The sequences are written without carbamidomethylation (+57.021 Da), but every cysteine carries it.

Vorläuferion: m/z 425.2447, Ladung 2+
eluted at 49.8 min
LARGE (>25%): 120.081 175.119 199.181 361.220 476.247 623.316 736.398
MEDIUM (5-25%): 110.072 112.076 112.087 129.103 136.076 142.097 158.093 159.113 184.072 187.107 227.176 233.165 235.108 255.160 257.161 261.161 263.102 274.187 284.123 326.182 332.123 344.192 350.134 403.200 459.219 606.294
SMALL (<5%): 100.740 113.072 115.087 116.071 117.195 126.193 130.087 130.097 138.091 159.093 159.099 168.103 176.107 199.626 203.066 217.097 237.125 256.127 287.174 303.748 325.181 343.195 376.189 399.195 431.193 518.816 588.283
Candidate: LLFDSVR (99%)
Formula: C39H64N10O11
Theoretical neutral mass: 848.4756 Da
Source protein: GH20802p (Dmel\CG2233, Q9W3L4)
Residues: 45-51
Annotation: 361.220 = y3, 623.316 = y5, 199.181 = a2, 175.119 = y1, 120.081 = Imm-F, 476.247 = y4, 736.398 = y6, 159.113 = internal SV-CO, 158.093 = y1-NH3, 263.102 = internal FD, 350.134 = internal FDS, 332.123 = internal FDS-H2O, 187.107 = internal SV, 227.176 = b2, 344.192 = y3-NH3, 257.161 = y2-NH3, 459.219 = y4-NH3, 606.294 = y5-NH3, 274.187 = y2, 235.108 = internal FD-CO, 233.165 = internal LF-CO, 112.087 = Imm-R-NH3, 261.161 = internal LF, 203.066 = internal DS, 376.189 = internal LFD

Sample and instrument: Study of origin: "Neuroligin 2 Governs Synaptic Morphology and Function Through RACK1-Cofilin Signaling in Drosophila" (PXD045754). The sample derives from Drosophila melanogaster. Proteolysis: trypsin. Fragmentation: HCD; instrument: Q Exactive.